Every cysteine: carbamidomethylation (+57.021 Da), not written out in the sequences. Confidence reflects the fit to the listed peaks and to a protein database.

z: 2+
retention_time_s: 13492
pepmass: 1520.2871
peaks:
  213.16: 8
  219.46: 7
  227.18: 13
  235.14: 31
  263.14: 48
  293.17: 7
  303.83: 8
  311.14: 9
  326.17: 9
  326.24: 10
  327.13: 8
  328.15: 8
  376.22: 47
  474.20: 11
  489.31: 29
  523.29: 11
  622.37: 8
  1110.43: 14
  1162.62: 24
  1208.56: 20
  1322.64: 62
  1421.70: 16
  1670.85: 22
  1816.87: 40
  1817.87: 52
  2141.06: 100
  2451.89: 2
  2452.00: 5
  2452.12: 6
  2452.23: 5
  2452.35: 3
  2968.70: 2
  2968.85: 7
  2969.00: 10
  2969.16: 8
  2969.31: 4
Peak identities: y10 (1162.62); y11 (1322.64); y12 (1421.70); y15 (1816.87); y20 (2452.23); b2 (263.14); b3 (376.22); b4 (489.31); a2 (235.14); int VL (213.16); int LL (227.18); int FY (311.14); int PLD (326.17); int VLL (326.24); int PTE (328.15); int LVFY (523.29); y15+i (1817.87)
Likeliest peptide: YVLLVFYPLDFTFVCPTELIAFSER [90%]
Modified residues: only the fixed ones
Matched intensity: 63%
Bonds covered: 8 of 24
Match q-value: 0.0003

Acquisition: The sample under study is from Schistosoma mansoni. The sample: material: male head; time: adult, 45 days after mouse infection; sex: male. The proteins underwent trypsin digestion.